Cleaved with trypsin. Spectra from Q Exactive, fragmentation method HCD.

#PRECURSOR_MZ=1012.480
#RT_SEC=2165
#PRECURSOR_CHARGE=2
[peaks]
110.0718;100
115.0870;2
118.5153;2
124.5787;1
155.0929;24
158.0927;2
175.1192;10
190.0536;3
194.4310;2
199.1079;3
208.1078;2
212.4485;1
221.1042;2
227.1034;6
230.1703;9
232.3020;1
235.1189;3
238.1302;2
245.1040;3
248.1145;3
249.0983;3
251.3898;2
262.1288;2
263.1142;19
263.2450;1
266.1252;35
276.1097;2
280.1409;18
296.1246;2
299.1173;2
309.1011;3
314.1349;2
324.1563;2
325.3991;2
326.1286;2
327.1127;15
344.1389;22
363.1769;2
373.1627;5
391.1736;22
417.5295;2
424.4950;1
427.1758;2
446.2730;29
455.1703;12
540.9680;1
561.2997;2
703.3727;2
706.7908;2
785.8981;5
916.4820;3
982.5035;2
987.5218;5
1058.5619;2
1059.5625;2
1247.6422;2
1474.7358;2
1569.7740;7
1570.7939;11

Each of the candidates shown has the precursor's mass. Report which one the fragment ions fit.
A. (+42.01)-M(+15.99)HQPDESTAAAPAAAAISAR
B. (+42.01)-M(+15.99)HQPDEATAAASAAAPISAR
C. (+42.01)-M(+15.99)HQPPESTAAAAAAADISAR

It is C, (+42.01)-M(+15.99)HQPPESTAAAAAAADISAR.

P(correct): 99%
What each peak is: 110.0718 = imm H; 266.1252 = internal HQ; 446.2730 = y4; 391.1736 = b3-CH4SO; 263.1142 = b2-CH4SO; 327.1127 = b2; 455.1703 = b3; 175.1192 = y1; 227.1034 = internal PE; 987.5218 = y11; 916.4820 = y10; 309.1011 = b2-H2O; 199.1079 = internal PE-CO; 190.0536 = b1; 158.0927 = y1-NH3; 324.1563 = internal PPE; 1059.5625 = y12 isotope; 1058.5619 = y12; 314.1349 = internal PES; 296.1246 = internal PES-H2O; 703.3727 = y7; 238.1302 = internal HQ-CO; 363.1769 = internal HQP; 561.2997 = y5; 299.1173 = a2; 427.1758 = a3